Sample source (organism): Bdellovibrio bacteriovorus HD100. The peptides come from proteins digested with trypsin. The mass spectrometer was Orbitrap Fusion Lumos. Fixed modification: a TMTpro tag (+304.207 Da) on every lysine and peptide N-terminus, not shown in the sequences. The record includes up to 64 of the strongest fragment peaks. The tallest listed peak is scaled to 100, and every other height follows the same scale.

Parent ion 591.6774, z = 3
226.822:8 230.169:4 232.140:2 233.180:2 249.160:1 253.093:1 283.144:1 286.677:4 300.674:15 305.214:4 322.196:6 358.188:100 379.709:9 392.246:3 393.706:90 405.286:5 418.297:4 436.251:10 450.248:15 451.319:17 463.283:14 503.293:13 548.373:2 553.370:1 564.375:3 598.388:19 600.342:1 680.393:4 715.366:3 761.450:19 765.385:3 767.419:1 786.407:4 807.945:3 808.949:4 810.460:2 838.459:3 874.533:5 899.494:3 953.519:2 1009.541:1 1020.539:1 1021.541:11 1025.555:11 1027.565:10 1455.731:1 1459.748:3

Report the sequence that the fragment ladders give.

The precursor at m/z 591.6774, charge 3+, has a neutral mass of 1772.010 Da.

For the y series, read from the C-terminus and start from water plus a proton (19.018):
y1 451.319: +432.301 = K(+304.21)
y2 598.388: +147.069 = F
y3 761.450: +163.062 = Y
y4 874.533: +113.083 = L/I
Final y -> MH+: 898.48 = an unassigned stretch

b series from the N-terminal end, starting value H+ (1.007):
b1 392.246: +391.239 = S with the terminal +304.21
b2 463.283: +71.037 = A
b3 600.342: +137.059 = H
b4 715.366: +115.024 = D
b5 786.407: +71.041 = A
b6 899.494: +113.087 = L/I

The peptide comes out as SAHDALIYFK, calculated mass 1772.012 Da. Note that the steps do not separate L from I.

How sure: secure
Labelled peaks: b4(2+) at 358.188 | b5(2+) at 393.706 | y3 at 761.450 | y2 at 598.388 | y1 at 451.319 | b6(2+) at 450.248 | b3(2+) at 300.674 | b2 at 463.283 | y4 at 874.533 | b5 at 786.407 | cleaved tag at 305.214 | b4 at 715.366 | b1 at 392.246 | b6 at 899.494 | internal-HD at 253.093 | b3 at 600.342
Looks chimeric with: IFDSALGR/2 at m/z 591.84, with y2 at 232.140 | y5 at 503.293 | b3 at 680.393 | y7 at 765.385 | b5 at 838.459